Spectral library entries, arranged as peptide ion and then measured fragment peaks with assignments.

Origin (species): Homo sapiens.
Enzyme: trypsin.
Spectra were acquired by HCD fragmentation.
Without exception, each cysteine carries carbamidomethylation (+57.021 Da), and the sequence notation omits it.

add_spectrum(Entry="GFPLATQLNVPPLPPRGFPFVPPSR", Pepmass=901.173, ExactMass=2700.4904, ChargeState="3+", mz=np.array([115.0871, 120.0813, 175.1193, 177.1026, 183.1496, 205.0977, 211.1446, 282.1818, 302.1504, 339.2032, 365.2178, 383.2298, 387.2408, 400.2563, 415.2340, 439.2305, 456.2578, 458.2771, 486.2725, 493.2786, 511.2886, 587.3199, 624.3729, 668.8635, 677.3755, 697.3680, 738.4146, 782.4417, 782.9422, 799.4435, 820.4636, 822.4597, 827.1359, 827.8043, 828.4624, 830.9701, 831.4716, 833.1390, 837.4841, 880.5057, 881.0056, 929.0112, 937.5258, 938.0267, 994.0676, 994.5687, 1041.5736, 1049.5923, 1058.0969, 1058.5989, 1100.6141, 1108.6216, 1109.1230, 1135.1324, 1135.6338, 1144.1400, 1144.6409, 1200.6835, 1201.1827, 1205.6809, 1206.6830, 1249.2100, 1249.7122, 1643.9126]), intensity=np.array([2, 6, 4, 9, 17, 2, 16, 12, 11, 3, 5, 4, 2, 2, 3, 5, 6, 7, 5, 3, 6, 2, 3, 3, 26, 3, 3, 4, 5, 3, 1, 10, 4, 10, 3, 88, 100, 3, 7, 14, 16, 1, 33, 44, 29, 44, 3, 5, 17, 29, 3, 34, 56, 2, 7, 26, 46, 7, 13, 2, 2, 7, 13, 2]), label=["", "imm F", "y1", "a2", "int(PL-CO)", "b2", "int(PL)", "int(PLA)", "b3", "", "", "int(PLAT)", "a4", "", "b4", "y4-NH3", "y4", "a5", "b5", "", "int(PLATQ)", "b6", "int(PLATQL)", "y12-NH3²⁺", "y12²⁺", "b7-H2O", "", "y14²⁺", "y14²⁺ isotope", "y7", "", "y15-NH3²⁺", "", "", "b8", "y15²⁺", "y15²⁺ isotope", "y23³⁺", "", "y16²⁺", "y16²⁺ isotope", "y17-NH3²⁺", "y17²⁺", "y17²⁺ isotope", "y18²⁺", "y18²⁺ isotope", "b10", "y19-NH3²⁺", "y19²⁺", "y19²⁺ isotope", "", "y20²⁺", "y20²⁺ isotope", "y21-H2O²⁺", "y21-NH3²⁺", "y21²⁺", "y21²⁺ isotope", "y22²⁺", "y22²⁺ isotope", "", "", "y23²⁺", "y23²⁺ isotope", "y15-NH3"])
Est. probability: 99%